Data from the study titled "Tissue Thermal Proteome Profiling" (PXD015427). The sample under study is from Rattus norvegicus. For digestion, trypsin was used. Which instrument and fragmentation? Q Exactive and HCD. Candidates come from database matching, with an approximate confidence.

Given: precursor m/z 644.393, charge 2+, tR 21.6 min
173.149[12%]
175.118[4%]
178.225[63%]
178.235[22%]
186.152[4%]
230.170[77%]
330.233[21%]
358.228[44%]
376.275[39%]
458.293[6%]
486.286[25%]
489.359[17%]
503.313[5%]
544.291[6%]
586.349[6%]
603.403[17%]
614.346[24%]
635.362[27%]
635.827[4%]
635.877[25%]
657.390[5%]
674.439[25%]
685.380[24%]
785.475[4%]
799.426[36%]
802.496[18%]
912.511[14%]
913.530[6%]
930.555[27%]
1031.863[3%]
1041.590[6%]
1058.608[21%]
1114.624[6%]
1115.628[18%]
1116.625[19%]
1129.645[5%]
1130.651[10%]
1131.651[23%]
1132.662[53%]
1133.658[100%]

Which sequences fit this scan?
[+229.1629]-QQQANLK[+229.1629] [0.99]

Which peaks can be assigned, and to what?
intact tag (230.170) | a1 (330.233) | b1 (358.228) | y1 (376.275) | a2 (458.293) | b2 (486.286) | y2 (489.359) | a3 (586.349) | y3 (603.403) | b3 (614.346) | p-NH3(2+) (635.877) | a4 (657.390) | y4 (674.439) | b4 (685.380) | y5-NH3 (785.475) | b5 (799.426) | y5 (802.496) | b6 (912.511) | y6-NH3 (913.530) | y6 (930.555)

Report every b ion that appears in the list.
b1, b2, b3, b4, b5 and b6.